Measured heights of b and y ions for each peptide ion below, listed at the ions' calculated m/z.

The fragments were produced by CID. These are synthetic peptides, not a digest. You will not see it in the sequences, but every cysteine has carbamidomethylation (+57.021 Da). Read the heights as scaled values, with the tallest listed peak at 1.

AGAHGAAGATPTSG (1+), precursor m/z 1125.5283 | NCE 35
337.16|0.020 [b4]  361.17|0.020 [y4]  394.18|0.010 [b5]  465.22|0.080 [b6]
536.26|0.220 [b7]  593.28|0.140 [b8]  661.32|0.050 [y8]  664.32|0.380 [b9]
732.35|0.030 [y9]  765.36|1.000 [b10]  789.37|0.090 [y10]  862.42|0.020 [b11]
926.43|0.160 [y11]  963.46|0.080 [b12]  997.47|0.040 [y12]  1050.50|0.210 [b13]
1054.49|0.020 [y13]

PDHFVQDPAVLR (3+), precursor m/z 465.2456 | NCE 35
175.12|0.020 [y1]  213.09|0.020 [b2]  229.66|0.020 [y4(2+)]  249.11|0.010 [b4(2+)]
278.18|0.450 [y5(2+)]  288.20|0.060 [y2]  298.64|0.040 [b5(2+)]  335.70|0.070 [y6(2+)]
350.15|0.040 [b3]  362.67|0.150 [b6(2+)]  387.27|0.140 [y3]  399.73|0.070 [y7(2+)]
420.19|1.000 [b7(2+)]  449.26|0.040 [y8(2+)]  458.31|0.120 [y4]  497.21|0.050 [b4]
504.23|0.080 [b9(2+)]  522.80|0.020 [y9(2+)]  553.77|0.040 [b10(2+)]  555.36|0.600 [y5]
591.32|0.030 [y10(2+)]  596.28|0.140 [b5]  610.31|0.010 [b11(2+)]  648.84|0.040 [y11(2+)]
670.39|0.170 [y6]  724.34|0.050 [b6]  798.45|0.040 [y7]  839.37|0.160 [b7]

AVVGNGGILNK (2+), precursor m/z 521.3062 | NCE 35
171.11|0.100 [b2]  261.16|0.110 [y2]  270.18|0.090 [b3]  327.20|0.030 [b4]
374.24|0.130 [y3]  436.25|1.000 [y9(2+)]  441.25|0.050 [b5]  485.79|0.030 [y10(2+)]
487.32|0.020 [y4]  498.27|0.020 [b6]  544.35|0.040 [y5]  601.37|0.100 [y6]
668.37|0.040 [b8]  715.41|0.100 [y7]  772.43|0.400 [y8]  781.46|0.080 [b9]
871.50|0.430 [y9]  895.50|0.040 [b10]

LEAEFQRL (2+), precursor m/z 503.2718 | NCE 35
243.13|0.440 [b2]  288.20|0.090 [y2]  314.17|0.090 [b3]  382.21|0.040 [y6(2+)]
416.26|0.140 [y3]  437.72|0.260 [b7(2+)]  443.21|0.120 [b4]  446.73|0.030 [y7(2+)]
563.33|0.290 [y4]  590.28|0.040 [b5]  692.37|0.170 [y5]  718.34|0.040 [b6]
763.41|1.000 [y6]  874.44|0.020 [b7]  892.45|0.030 [y7]

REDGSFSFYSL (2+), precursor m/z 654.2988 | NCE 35
219.13|0.290 [y2]  382.20|0.240 [y3]  401.18|0.020 [b3]  463.70|0.010 [b8(2+)]
529.27|0.090 [y4]  545.23|0.480 [b5]  588.75|1.000 [b10(2+)]  616.30|0.150 [y5]
692.30|0.200 [b6]  763.37|0.050 [y6]  779.33|0.190 [b7]  907.42|0.010 [y8]
926.40|0.570 [b8]  1022.45|0.010 [y9]  1089.46|0.790 [b9]  1176.50|0.090 [b10]

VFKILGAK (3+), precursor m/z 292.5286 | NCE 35
147.11|0.020 [y1]  194.63|0.020 [y4(2+)]  247.14|0.050 [b2]  251.17|0.010 [y5(2+)]
275.17|0.110 [y3]  301.21|0.020 [b5(2+)]  315.22|0.160 [y6(2+)]  388.76|1.000 [y7(2+)]
488.32|0.020 [b4]  501.34|0.020 [y5]

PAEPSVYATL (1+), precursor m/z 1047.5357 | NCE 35
298.14|0.120 [b3]  395.19|0.110 [b4]  467.25|0.010 [y4]  482.22|0.100 [b5]
566.32|0.010 [y5]  581.29|0.520 [b6]  744.36|0.790 [b7]  750.40|1.000 [y7]
815.39|0.750 [b8]  879.45|0.170 [y8]  916.44|0.860 [b9]

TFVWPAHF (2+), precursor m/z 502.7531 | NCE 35
249.12|0.630 [b2]  303.15|0.060 [y2]  348.19|0.370 [b3]  374.18|0.020 [y3]
378.70|0.200 [y6(2+)]  420.21|0.050 [b7(2+)]  452.23|0.080 [y7(2+)]  471.24|0.490 [y4]
534.27|0.180 [b4]  657.31|0.730 [y5]  756.38|1.000 [y6]

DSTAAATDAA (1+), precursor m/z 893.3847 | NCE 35
446.19|0.040 [b5]  448.20|0.040 [y5]  517.23|0.180 [b6]  519.24|0.060 [y6]
590.28|0.020 [y7]  618.27|0.140 [b7]  691.33|0.040 [y8]  733.30|0.360 [b8]
804.34|1.000 [b9]